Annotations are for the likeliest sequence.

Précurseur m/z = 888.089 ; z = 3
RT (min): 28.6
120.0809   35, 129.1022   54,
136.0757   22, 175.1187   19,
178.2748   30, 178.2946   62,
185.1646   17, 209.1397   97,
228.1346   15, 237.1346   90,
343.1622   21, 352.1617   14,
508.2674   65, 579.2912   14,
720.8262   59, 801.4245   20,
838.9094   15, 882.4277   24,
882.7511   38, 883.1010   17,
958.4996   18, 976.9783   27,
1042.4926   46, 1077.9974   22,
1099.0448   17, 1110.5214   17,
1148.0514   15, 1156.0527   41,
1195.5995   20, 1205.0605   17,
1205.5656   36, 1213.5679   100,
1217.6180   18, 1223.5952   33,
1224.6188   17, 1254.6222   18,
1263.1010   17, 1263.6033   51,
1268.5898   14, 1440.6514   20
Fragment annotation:
y1: 175.12
y3: 508.27
y13 2+: 838.91
y15 2+: 976.98
y16 2+: 1042.49
y17 2+: 1099.04
y18 2+: 1156.05
y19 2+: 1213.57
y20 2+: 1263.10
b2: 237.13
b3: 352.16
b5: 579.29
b18 2+: 1078.00
y19-NH3 2+: 1205.06
a2: 209.14
p-NH3 3+: 882.43
int. NI: 228.13
int. DNI: 343.16
imm. F: 120.08
y19-NH3 2+ isotope: 1205.57
y20 2+ isotope: 1263.60
Peptide candidates: {"HVDNIMFENHTVADRFLDFWR": "90%"}
Formula: C121H172N34O33S
Matched intensity: 61%
Bond coverage: 9 of 20
Protein: Nuclear protein localization protein 4 homolog (Nploc4, P60670)
Location: 222-242
Neutral mass: 2661.245 Da
Stretches of unproven order: F7-E8, N9-D18, F19-W20

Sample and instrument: The sample material stems from Mus musculus. The sample: material: chromatoid body from testis; genotype: control (Smg6 floxed, Ngn3-Cre negative); extract: DDX4 immunoprecipitation (chromatoid body isolation). The protein sample was treated with trypsin for digestion. The mass spectrometer used was LTQ Orbitrap Elite, with HCD as the fragmentation method.